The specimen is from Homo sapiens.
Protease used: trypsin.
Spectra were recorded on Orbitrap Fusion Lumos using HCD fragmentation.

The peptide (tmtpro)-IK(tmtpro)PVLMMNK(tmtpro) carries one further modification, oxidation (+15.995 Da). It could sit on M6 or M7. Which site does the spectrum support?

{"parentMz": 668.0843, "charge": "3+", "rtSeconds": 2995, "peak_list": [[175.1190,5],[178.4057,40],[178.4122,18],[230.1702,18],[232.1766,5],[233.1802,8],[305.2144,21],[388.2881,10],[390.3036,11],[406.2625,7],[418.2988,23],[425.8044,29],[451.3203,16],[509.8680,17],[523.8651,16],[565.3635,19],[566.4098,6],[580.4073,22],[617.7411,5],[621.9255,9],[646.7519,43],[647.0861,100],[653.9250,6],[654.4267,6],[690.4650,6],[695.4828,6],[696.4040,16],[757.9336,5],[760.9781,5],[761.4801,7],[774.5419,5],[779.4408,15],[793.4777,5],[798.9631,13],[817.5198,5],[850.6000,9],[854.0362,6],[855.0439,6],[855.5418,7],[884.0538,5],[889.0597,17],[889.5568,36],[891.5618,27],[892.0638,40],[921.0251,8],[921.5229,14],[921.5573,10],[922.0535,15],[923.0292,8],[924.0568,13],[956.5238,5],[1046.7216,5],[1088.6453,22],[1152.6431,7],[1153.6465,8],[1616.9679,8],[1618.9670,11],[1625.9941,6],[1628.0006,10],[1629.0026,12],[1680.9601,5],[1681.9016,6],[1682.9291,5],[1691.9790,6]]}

M6 is the site: (tmtpro)-IK(tmtpro)PVLM(ox)MNK(tmtpro). b6++ at 653.9250 and y3 at 696.4040 can be explained by M6 but not by M7.

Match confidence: confident
What each peak is: 451.32 is y1, 565.36 is y2, 696.40 is y3, 956.52 is y5, 1152.64 is y7, 418.30 is b1, 850.60 is b2, 425.80 is b2++, 1046.72 is b4, 523.87 is b4++, 580.41 is b5++, 653.93 is b6++, 779.44 is y4-CH4SO, 1088.65 is y7-CH4SO, 390.30 is a1, 646.75 is p-CH4SO+++, 305.21 is whole tag, 654.43 is b6++ isotope, 1153.65 is y7 isotope